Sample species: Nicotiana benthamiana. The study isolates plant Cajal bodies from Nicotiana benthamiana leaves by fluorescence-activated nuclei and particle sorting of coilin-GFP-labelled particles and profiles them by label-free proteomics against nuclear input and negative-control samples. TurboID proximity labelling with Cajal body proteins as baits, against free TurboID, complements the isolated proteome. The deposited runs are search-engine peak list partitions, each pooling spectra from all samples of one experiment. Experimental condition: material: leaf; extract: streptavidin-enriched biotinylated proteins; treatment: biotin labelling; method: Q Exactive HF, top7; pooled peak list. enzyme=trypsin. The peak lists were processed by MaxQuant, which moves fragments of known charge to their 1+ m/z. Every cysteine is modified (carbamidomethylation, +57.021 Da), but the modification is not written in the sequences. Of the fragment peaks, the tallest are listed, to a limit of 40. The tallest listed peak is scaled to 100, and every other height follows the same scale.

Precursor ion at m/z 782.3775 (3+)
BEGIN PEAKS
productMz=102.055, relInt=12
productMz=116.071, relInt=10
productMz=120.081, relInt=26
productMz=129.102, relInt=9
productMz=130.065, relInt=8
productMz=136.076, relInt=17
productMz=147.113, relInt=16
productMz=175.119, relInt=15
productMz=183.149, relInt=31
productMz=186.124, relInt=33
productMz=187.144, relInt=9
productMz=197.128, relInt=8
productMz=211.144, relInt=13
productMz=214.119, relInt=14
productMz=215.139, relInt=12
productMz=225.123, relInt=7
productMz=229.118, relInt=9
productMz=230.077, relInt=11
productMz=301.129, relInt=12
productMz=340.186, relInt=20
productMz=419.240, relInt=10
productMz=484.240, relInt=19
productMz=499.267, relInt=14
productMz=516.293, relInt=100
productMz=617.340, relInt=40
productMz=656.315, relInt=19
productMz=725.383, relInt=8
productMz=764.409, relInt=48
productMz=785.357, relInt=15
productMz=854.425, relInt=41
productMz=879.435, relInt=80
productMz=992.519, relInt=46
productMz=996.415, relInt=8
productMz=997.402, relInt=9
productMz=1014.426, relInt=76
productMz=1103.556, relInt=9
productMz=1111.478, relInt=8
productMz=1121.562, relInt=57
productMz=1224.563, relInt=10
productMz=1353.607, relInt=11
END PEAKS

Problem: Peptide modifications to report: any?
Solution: No.

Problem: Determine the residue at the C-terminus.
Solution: R = arginine.

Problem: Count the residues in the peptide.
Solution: It contains 20 residues.

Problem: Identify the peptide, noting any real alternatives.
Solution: YHANGLDNEPIEIDFTPPFR, probability 0.99

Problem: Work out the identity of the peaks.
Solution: imm. E at 102.055, imm. F at 120.081, imm. Y at 136.076, y1 at 175.119, int. PI-CO at 183.149, int. PI at 211.144, int. LD at 229.118, int. DN at 230.077, b2 at 301.129, int. EPI at 340.186, y3 at 419.240, y4-NH3 at 499.267, y4 at 516.293, y5 at 617.340, b6 at 656.315, y6 at 764.409, y7 at 879.435, y8 at 992.519, b9-H2O at 996.415, b9-NH3 at 997.402, b9 at 1014.426, y9-H2O at 1103.556, b10 at 1111.478, y9 at 1121.562, b11 at 1224.563, b12 at 1353.607